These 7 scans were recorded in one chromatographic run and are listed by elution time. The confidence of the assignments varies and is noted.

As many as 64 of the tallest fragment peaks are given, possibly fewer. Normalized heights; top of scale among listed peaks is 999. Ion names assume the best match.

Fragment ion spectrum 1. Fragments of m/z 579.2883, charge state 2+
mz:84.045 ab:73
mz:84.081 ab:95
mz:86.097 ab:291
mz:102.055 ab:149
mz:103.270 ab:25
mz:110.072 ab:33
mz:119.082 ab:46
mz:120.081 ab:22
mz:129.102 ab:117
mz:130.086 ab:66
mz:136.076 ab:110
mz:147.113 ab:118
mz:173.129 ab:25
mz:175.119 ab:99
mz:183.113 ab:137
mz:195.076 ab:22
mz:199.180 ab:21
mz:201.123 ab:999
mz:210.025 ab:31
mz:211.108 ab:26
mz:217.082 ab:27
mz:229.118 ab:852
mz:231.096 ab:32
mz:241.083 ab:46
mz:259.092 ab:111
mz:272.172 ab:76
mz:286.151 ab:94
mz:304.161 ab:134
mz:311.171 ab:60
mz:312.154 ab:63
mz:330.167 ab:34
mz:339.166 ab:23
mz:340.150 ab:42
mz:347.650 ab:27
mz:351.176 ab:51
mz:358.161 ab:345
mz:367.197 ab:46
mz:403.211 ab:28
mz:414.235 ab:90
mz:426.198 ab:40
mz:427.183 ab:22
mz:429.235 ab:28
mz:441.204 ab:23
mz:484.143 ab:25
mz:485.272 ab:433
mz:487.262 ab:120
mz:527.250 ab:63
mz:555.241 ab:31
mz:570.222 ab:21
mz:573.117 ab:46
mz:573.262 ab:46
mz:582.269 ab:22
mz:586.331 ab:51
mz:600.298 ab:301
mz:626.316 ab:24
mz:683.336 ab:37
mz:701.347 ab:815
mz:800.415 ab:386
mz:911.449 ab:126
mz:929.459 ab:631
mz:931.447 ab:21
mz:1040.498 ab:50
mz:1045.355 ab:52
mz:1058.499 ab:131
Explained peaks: y1 +K 147.11, y4 +N(-nh3)GL 414.24, y5 +A 485.27, y6 +D 600.30, y7 +T 701.35, y7²⁺ 351.18, y8 +V 800.42, y9 +E 929.46, y10 +E 1058.50, b2 +VE 229.12, b3 +E 358.16, y1-H2O 129.10, y1-NH3 130.09, y7-H2O 683.34, y9-H2O 911.45, y10-H2O 1040.50, b2-H2O 211.11, b3-H2O 340.15, a2 201.12, a3 330.17, internal TD 217.08, internal EE-CO 231.10, internal EE-H2O 241.08, internal EE 259.09, internal AN(-nh3)GL 339.17, immonium E-H2O 84.05, immonium K-NH3 84.08, immonium L/I 86.10, immonium E 102.06
Peptide candidates:
1) VEEVTDAN(-nh3)GLK (prob. 0.70)
Neutral mass: 1156.562 Da

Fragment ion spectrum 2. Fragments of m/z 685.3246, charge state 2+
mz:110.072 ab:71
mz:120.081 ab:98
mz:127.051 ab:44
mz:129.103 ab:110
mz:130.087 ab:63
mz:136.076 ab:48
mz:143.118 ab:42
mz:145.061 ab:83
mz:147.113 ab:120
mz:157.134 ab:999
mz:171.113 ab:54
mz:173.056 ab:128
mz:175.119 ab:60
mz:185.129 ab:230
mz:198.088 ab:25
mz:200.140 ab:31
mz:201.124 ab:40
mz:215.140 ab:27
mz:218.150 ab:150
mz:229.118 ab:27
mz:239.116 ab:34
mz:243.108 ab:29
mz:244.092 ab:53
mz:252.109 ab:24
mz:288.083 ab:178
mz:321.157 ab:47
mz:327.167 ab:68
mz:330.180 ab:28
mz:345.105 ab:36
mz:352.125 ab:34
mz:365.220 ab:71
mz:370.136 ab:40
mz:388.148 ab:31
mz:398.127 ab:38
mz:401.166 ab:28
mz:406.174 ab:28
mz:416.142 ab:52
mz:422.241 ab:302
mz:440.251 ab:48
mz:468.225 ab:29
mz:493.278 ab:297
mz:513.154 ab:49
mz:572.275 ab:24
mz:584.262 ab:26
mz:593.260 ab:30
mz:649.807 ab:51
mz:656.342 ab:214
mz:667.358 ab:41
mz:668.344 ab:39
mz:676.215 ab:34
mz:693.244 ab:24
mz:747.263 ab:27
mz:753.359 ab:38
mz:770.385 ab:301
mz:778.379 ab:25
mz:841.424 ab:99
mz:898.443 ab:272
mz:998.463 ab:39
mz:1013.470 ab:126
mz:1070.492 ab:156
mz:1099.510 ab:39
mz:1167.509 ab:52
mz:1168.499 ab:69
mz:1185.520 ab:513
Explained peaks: y1 +K 147.11, y2 +A 218.15, y3 +F 365.22, y4 +G 422.24, y5 +A 493.28, y6 +Y 656.34, y7 +N 770.39, y8 +A 841.42, y9 +G 898.44, y10 +D 1013.47, y11 +G 1070.49, y12 +N(deam) 1185.52, y12²⁺ 593.26, y13²⁺ +L 649.81, b2 +AL 185.13, y1-H2O 129.10, y1-NH3 130.09, y2-H2O 200.14, y2-NH3 201.12, y7-NH3 753.36, y12-H2O 1167.51, y12-NH3 1168.50, y12-H2O²⁺ 584.26, a2 157.13, internal N(deam)G-CO 145.06, internal N(deam)G 173.06, internal LN(deam) 229.12, internal GAN 243.11, internal DGA 244.09, internal N(deam)GD 288.08, internal N(deam)GDG 345.11, internal LN(deam)GD 401.17, internal GANY 406.17, immonium F 120.08, immonium Y 136.08
Peptide candidates:
1) ALN(deam)GDGANYAGFAK (prob. 0.90)
PTMs: deamidation on N3
Neutral mass: 1368.635 Da

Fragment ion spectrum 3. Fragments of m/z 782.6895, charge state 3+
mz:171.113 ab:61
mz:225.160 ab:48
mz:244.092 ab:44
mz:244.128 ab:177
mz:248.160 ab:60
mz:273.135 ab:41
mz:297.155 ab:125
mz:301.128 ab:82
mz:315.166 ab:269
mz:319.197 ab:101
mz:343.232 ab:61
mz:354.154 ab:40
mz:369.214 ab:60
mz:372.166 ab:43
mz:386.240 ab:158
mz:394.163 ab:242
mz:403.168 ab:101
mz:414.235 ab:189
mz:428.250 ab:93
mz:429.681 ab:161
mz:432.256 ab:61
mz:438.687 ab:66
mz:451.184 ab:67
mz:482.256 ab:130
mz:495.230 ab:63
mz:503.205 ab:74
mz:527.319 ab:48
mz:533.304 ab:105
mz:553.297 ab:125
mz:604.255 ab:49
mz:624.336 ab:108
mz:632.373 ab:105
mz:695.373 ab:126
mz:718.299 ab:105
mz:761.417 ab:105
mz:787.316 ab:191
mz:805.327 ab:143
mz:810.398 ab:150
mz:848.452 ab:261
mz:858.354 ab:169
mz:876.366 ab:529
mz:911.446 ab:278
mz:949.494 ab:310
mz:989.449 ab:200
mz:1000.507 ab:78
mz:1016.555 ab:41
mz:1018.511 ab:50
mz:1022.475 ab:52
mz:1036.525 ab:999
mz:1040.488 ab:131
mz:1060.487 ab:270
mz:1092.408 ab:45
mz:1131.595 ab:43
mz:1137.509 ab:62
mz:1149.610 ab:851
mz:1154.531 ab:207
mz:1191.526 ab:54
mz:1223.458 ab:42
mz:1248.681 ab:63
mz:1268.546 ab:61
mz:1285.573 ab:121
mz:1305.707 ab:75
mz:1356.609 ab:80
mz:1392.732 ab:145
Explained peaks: y2 +TK 248.16, y3 +A 319.20, y4 +Y 482.26, y5 +A 553.30, y6 +A 624.34, y7 +A 695.37, y8 +D 810.40, y9 +T 911.45, y10 +E 1040.49, y11 +N 1154.53, y12 +M 1285.57, y13 +A 1356.61, b2 +HY 301.13, b3 +A 372.17, b4 +M 503.21, b5 +T 604.26, b6 +N 718.30, b7 +S 805.33, b7²⁺ 403.17, b8 +A 876.37, b8²⁺ 438.69, b9 +L 989.45, b9²⁺ 495.23, b10 +A 1060.49, b11 +M 1191.53, y10-H2O 1022.48, y11-NH3 1137.51, y12-NH3 1268.55, b3-H2O 354.15, b7-H2O 787.32, b7-H2O²⁺ 394.16, b8-H2O 858.35, b8-H2O²⁺ 429.68, a2 273.14, internal NE 244.09
Peptide candidates:
1) HYAMTNSALAMNETDAAAYATK at M+1 (prob. 0.99)
PTMs: none
Neutral mass: 2345.047 Da (M+1 peak)

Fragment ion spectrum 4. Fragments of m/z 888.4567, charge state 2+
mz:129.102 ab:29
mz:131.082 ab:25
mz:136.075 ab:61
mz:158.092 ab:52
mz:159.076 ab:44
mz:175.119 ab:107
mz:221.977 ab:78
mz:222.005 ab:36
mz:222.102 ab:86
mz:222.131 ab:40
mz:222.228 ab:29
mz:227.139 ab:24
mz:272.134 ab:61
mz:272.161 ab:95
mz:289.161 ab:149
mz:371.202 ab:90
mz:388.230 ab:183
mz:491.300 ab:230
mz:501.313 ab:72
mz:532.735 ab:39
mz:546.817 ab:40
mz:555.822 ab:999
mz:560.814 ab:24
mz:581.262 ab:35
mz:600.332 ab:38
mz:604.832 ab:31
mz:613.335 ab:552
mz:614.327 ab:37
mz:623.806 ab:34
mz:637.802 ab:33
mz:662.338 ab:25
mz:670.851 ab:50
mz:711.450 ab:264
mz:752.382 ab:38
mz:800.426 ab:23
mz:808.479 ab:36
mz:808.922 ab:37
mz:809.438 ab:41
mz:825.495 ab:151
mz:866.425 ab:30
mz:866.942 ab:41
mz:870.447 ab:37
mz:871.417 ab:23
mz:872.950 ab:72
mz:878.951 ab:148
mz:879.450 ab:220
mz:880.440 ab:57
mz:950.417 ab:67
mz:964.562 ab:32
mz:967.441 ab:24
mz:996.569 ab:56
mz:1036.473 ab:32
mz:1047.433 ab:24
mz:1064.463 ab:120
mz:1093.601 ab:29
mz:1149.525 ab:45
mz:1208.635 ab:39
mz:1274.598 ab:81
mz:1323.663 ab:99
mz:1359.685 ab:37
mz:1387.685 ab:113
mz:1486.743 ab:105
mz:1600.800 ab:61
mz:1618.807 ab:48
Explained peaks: y1 +R 175.12, y3 +GG 289.16, y4 +V 388.23, y5 +I 501.31, y7 +PL 711.45, y8 +N 825.50, y9²⁺ +R 491.30, y10²⁺ +E 555.82, y11²⁺ +D 613.34, y12²⁺ +D 670.85, y13²⁺ +Y 752.38, y14²⁺ +L 808.92, b2 +SA 159.08, b3 +L 272.16, b8 950.42, b9 +N 1064.46, b9²⁺ 532.74, b10²⁺ +P 581.26, b11 +L 1274.60, b11²⁺ 637.80, b12 +I 1387.69, b13 +V 1486.74, b15 +GG 1600.80, y1-NH3 158.09, y3-NH3 272.13, y4-NH3 371.20, y9-NH3 964.56, y10-NH3 1093.60, y10-H2O²⁺ 546.82, y11-NH3 1208.64, y12-NH3 1323.66, y12-NH3²⁺ 662.34, b9-NH3 1047.43, a2 131.08, a9 1036.47, a12 1359.69, p-H2O²⁺ 878.95, p-NH3²⁺ 879.45, immonium Y 136.08
Peptide candidates:
1) SALYDDERNPLIVGGR at M+1 (prob. 0.99)
PTMs: none
Neutral mass: 1774.899 Da (M+1 peak)

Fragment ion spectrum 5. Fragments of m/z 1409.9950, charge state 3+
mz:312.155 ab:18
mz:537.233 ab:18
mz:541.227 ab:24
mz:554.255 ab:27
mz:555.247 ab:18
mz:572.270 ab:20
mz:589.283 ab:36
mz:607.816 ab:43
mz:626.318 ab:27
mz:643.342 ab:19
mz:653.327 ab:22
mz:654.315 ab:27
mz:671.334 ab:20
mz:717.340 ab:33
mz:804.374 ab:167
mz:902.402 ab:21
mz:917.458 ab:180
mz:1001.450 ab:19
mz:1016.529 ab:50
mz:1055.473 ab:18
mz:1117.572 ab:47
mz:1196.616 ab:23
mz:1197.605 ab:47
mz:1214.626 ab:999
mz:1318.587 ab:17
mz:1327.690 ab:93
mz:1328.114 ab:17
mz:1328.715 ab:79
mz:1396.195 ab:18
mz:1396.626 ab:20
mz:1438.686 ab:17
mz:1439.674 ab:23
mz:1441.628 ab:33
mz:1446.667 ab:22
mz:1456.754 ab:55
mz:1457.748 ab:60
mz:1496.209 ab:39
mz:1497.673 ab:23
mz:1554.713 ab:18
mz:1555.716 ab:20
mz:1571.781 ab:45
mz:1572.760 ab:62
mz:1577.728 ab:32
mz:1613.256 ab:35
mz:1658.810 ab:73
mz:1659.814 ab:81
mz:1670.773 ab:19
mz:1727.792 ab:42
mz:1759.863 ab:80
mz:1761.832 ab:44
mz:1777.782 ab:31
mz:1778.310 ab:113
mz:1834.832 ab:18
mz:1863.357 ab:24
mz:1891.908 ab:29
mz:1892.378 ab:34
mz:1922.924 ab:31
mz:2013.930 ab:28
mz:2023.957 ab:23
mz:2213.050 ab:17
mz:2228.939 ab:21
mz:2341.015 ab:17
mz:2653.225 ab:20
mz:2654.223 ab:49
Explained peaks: y4 589.28, y5 +Q 717.34, y6 +S 804.37, y7 +L 917.46, y8 +V 1016.53, y9 +T 1117.57, y10 +P 1214.63, y10²⁺ 607.82, y12 +EI 1456.75, y13 +D 1571.78, y14 +S 1658.81, y15 +T 1759.86, y16 +Y 1922.92, y17 +T 2023.96, y23 2654.22, y25²⁺ +TH 1446.67, y26²⁺ +V 1496.21, y27²⁺ +Y 1577.73, y28²⁺ +A 1613.26, y29²⁺ +D 1670.77, y30²⁺ +N 1727.79, y31²⁺ +T 1778.31, y32²⁺ +I 1834.83, y33²⁺ +G 1863.36, b7 671.33, b10 +TND 1001.45, y10-H2O 1196.62, y10-NH3 1197.61, b3-H2O 312.16, b6-NH3 541.23, b7-H2O 653.33, b7-NH3 654.32, b11-NH3 1055.47, b15-H2O 1554.71, b15-NH3 1555.72, b27-NH3²⁺ 1441.63, b28-H2O²⁺ 1497.67, a7 643.34, y12 M+1 1457.75, y14 M+1 1659.81
Peptide candidates:
1) VTENGGITNDAYVTHPESQ(deam)STTYTSDEIPTVLSQNWNR at M+2 (prob. 0.90)
PTMs: deamidation on Q19
Neutral mass: 4226.963 Da (M+2 peak)

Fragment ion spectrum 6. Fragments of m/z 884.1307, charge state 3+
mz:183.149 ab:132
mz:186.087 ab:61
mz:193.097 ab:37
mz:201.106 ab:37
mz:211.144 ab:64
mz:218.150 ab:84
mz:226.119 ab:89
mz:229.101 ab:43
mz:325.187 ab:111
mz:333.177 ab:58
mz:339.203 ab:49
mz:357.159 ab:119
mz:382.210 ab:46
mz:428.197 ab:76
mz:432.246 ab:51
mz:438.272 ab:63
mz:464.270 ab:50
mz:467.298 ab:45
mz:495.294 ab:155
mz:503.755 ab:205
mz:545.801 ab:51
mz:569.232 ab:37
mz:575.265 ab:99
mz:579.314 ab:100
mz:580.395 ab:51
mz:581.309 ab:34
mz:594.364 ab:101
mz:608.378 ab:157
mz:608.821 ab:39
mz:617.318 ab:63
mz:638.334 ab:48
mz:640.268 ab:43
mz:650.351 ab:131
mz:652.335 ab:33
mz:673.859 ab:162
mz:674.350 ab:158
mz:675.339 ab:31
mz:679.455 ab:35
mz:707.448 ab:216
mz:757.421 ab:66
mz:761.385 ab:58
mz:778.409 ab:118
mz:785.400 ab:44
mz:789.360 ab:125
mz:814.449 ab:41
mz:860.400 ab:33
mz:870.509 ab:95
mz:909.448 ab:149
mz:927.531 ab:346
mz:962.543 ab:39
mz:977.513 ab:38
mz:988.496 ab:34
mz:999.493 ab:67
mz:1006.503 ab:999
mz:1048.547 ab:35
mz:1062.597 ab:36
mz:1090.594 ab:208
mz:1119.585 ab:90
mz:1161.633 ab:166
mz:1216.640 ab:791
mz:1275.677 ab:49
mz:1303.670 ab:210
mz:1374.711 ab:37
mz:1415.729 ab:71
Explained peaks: y2 +AK 218.15, y3 +D 333.18, y4 +V 432.25, y5 +F 579.31, y6 +A 650.35, y7 +Q 778.41, y8 +M 909.45, y9 +P 1006.50, y9²⁺ 503.76, y10 +L 1119.59, y11 +P 1216.64, y11²⁺ 608.82, y12 +S 1303.67, y12²⁺ 652.34, y13 +A 1374.71, b2 +LP 211.14, b3 +Q 339.20, b4 +V 438.27, b5 +G 495.29, b6 +I 608.38, b7 +V 707.45, b8 +Y 870.51, b9 +G 927.53, b10 +Y 1090.59, b11 +A 1161.63, b12 +N 1275.68, y7-NH3 761.39, y9-H2O 988.50, b14-H2O 1415.73, a2 183.15, a5 467.30, a7 679.46, a10 1062.60, internal AN 186.09, internal PM-CO 201.11, internal PQ 226.12, internal PM 229.10, internal PQV 325.19, internal PMQ 357.16, internal PQVG 382.21, internal PMQA 428.20, internal PMQAF 575.27, internal PQVGIV 594.36, internal PLPMQA 638.33
Peptide candidates:
1) LPQVGIVYGYANASPLPMQAFVDAK at M+1 (prob. 0.95)
2) PLQVGIVYGYANASPLPMQAFVDAK at M+1 (prob. 0.05)
The peaks leave doubt about the order of one residue pair.
PTMs: none
Neutral mass: 2649.370 Da (M+1 peak)

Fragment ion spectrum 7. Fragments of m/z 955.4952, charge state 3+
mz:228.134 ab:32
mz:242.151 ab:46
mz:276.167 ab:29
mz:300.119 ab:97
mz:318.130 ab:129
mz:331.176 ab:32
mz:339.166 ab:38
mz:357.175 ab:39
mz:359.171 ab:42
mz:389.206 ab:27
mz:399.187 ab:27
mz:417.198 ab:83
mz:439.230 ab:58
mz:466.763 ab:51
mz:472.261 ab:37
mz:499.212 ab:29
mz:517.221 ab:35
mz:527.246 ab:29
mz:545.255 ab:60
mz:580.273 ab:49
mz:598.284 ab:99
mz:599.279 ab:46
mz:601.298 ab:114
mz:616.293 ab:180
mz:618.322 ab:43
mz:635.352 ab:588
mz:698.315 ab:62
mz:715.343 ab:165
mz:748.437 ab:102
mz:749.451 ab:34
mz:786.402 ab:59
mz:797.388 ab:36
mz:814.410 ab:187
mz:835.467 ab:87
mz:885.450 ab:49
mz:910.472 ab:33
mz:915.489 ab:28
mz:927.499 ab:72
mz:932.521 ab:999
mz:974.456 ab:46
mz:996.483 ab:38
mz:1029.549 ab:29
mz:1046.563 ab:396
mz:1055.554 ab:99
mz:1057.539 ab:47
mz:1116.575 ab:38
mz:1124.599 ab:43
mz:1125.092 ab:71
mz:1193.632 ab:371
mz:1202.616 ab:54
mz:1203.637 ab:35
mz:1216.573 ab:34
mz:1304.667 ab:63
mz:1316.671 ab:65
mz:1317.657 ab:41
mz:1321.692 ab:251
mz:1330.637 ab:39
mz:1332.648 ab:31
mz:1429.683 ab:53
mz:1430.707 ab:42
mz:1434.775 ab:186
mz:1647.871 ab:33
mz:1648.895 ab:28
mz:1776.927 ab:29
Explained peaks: y2 +TR 276.17, y3 +Y 439.23, y5 +PV 635.35, y6 +L 748.44, y7 +S 835.47, y8 +P 932.52, y8²⁺ 466.76, y9 +N 1046.56, y10 +F 1193.63, y11 +Q 1321.69, y12 +L 1434.78, y14 +NV 1647.87, y15 +E 1776.93, y20²⁺ 1124.60, b3 +TSE 318.13, b4 +V 417.20, b5 +Q 545.26, b6 +A 616.29, b10 974.46, b13 +LEN 1330.64, b14 +V 1429.68, y5-NH3 618.32, y8-NH3 915.49, y11-NH3 1304.67, b3-H2O 300.12, b4-H2O 399.19, b5-H2O 527.25, b6-H2O 598.28, a4 389.21, internal VQ 228.13, internal LQ 242.15, internal EVQ-H2O 339.17, internal EVQ 357.18, internal FNP 359.17, internal PGGFLE 601.30, y20²⁺ M+1 1125.09
Peptide candidates:
1) TSEVQAPGGFLENVLQFNPSLPVYTR at M+1 (prob. 0.99)
PTMs: none
Neutral mass: 2863.464 Da (M+1 peak)

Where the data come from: Organism(s): Segatella baroniae B14. Experimental condition: strain: B14; material: cells; medium: M2-B. The proteins were cleaved with trypsin. Instrument: Q Exactive HF; fragmentation: HCD.